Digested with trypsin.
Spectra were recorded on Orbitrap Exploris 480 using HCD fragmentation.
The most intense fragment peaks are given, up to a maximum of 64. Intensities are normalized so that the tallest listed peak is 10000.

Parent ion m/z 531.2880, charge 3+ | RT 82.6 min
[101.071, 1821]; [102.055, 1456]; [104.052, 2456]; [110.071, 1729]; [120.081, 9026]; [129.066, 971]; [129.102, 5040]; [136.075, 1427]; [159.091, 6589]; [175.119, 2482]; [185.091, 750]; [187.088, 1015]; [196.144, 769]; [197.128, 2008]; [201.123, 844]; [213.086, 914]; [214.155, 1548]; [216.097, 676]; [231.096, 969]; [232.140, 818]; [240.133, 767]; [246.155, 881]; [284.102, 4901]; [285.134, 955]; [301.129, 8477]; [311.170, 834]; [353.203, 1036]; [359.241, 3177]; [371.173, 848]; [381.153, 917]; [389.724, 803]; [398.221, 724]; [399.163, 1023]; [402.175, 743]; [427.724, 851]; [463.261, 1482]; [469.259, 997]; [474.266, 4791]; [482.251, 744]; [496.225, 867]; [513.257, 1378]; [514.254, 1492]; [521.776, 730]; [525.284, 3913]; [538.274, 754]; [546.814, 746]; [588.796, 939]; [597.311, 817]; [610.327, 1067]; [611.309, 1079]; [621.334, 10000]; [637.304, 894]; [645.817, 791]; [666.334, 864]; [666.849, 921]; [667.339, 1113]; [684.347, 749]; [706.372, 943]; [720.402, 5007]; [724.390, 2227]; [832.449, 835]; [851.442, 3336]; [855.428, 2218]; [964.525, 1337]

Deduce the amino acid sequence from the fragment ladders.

Precursor m/z 531.2880 at 3+ works out to 1590.842 Da neutral mass.

y ladder, starting at 19.018 for water plus a proton, read from the C-terminus:
y1 175.119: +156.101 = R
y2 246.155: +71.036 = A
y3 359.241: +113.086 = L/I
y4 474.266: +115.025 = D
y5 621.334: +147.068 = F
y6 720.402: +99.068 = V
y7 851.442: +131.040 = M
y8 964.525: +113.083 = L/I
From the last y ion up to MH+: 627.32 = a gap of unknown composition

Result: [gap 627.32]LMVFDLAR, incomplete where a mass is shown. L stands for leucine or isoleucine, which have the same mass.

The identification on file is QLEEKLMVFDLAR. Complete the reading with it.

- QLEEK: calculated 627.323, observed 627.32
Peptide mass: 1590.844 Da (calculated).

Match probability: 99%
Fragment assignments: a1 at 101.07, immonium E at 102.06, immonium M at 104.05, immonium F at 120.08, y1 at 175.12, a2 at 214.16, y2 at 246.16, y5^2+ at 311.17, y3 at 359.24, b7-H2O^2+ at 427.72, y4 at 474.27, precursor-H2O^3+ at 525.28, y9^2+ at 546.81, y5 at 621.33, y11-H2O^2+ at 666.85, y11-NH3^2+ at 667.34, y6 at 720.40, b6-NH3 at 724.39, y7 at 851.44, b7-NH3 at 855.43, y8 at 964.53